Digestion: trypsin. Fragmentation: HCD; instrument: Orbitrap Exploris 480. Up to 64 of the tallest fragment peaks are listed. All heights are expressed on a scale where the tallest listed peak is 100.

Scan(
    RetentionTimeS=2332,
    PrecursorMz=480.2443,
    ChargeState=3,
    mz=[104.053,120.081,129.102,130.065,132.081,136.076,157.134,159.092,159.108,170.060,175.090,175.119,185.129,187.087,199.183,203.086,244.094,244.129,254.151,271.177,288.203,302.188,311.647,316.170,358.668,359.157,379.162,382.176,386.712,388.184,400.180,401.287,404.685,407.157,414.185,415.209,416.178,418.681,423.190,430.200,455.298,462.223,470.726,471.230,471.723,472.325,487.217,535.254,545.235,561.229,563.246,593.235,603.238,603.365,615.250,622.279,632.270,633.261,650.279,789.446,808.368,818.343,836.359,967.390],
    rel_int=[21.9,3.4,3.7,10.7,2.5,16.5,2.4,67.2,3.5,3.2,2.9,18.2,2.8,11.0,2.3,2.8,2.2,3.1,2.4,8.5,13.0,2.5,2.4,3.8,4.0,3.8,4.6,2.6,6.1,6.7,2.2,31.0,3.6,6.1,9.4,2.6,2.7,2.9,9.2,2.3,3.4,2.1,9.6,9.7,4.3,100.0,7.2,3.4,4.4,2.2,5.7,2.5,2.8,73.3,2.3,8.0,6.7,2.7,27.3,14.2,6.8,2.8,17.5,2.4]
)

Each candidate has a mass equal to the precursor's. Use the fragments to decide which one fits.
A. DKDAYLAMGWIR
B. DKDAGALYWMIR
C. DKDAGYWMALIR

The answer is C. Matches among the b and y ions: 5 for A, 6 for B and 14 for C.

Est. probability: 0.99
Matched peaks: Imm-M = 104.053 | Imm-Y = 136.076 | int(AL-CO) = 157.134 | Imm-W = 159.092 | int(MA-CO) = 175.090 | y(1) = 175.119 | int(AL) = 185.129 | int(MA) = 203.086 | int(DAG) = 244.094 | b(2) = 244.129 | y(2)-NH3 = 271.177 | y(2) = 288.203 | y(5)²⁺ = 302.188 | int(MAL) = 316.170 | b(3) = 359.157 | y(6)-NH3²⁺ = 386.712 | y(3) = 401.287 | int(DAGY) = 407.157 | b(7)²⁺ = 418.681 | y(4)-NH3 = 455.298 | y(4) = 472.325 | b(5) = 487.217 | y(5) = 603.365 | a(6) = 622.279 | b(6)-H2O = 632.270 | b(6) = 650.279 | y(6) = 789.446 | a(7) = 808.368 | b(7)-H2O = 818.343 | b(7) = 836.359 | b(8) = 967.390